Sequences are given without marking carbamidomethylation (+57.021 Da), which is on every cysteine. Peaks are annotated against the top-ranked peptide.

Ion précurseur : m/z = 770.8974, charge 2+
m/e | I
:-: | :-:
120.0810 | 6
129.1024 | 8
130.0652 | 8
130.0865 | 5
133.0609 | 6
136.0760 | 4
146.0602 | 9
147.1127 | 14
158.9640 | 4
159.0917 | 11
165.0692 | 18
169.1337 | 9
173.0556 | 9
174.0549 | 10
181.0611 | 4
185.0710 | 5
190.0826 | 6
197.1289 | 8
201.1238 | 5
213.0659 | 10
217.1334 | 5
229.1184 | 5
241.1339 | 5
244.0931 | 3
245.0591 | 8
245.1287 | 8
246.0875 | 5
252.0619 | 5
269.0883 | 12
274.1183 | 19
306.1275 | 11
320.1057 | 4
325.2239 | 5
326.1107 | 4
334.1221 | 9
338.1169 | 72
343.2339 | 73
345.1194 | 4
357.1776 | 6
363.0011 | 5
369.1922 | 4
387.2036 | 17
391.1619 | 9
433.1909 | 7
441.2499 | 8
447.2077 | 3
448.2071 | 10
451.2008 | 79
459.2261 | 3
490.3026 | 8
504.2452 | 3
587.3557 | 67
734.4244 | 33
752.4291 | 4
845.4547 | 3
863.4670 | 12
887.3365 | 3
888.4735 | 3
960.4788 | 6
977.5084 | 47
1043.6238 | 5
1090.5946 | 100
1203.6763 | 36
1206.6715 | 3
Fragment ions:
147.11 y1
343.23 y3
490.30 y4
587.36 y5
734.42 y6
863.47 y7
977.51 y8
1090.59 y9
1203.68 y10
338.12 b2
451.20 b3
129.10 y1-H2O
130.09 y1-NH3
325.22 y3-H2O
845.45 y7-H2O
960.48 y8-NH3
274.12 b2-CH4SO
320.11 b2-H2O
387.20 b3-CH4SO
433.19 b3-H2O
169.13 int(PV-CO)
197.13 int(PV)
217.13 int(FP-CO)
244.09 int(NE)
245.13 int(FP)
357.18 int(LNE)
391.16 int(NEF)
441.25 int(PFPV)
504.25 int(LNEF)
120.08 immonium F
159.09 immonium W
Best hit: M[Oxidation]W[Trp->Kynurenin]ILNEFPFPVK (0.90)
Modifications: oxidation on M1 and oxidation to kynurenine on W2; Elemental formula: C75H109N15O18S; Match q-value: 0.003; Taxon: Nitrososphaera viennensis; Observed mass: 1539.780 Da; Order taken from the database: M1-W2, P10-V11

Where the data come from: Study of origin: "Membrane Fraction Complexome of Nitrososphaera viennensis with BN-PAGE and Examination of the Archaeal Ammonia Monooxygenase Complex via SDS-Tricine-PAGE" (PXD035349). organism=Nitrososphaera viennensis EN76. Membrane fractions were isolated by ultracentrifugation, solubilised with DDM and separated by 3-12% BN-PAGE or 15% SDS-Tricine-PAGE. Gel bands were reduced, alkylated and digested with trypsin, chymotrypsin or GluC, then desalted on C18 StageTips. Analysis by nanoLC-MS/MS on a Q Exactive HF-X with HCD. Recorded for this sample: strain: EN76; material: membrane fraction; medium: freshwater medium with ammonium chloride and pyruvate; setting: continuous bioreactor culture; extract: n-dodecyl-beta-D-maltoside solubilised membrane proteins, gel bands. Digest: trypsin. Processing: isotope clusters collapsed and converted to charge 1; other peaks left as measured.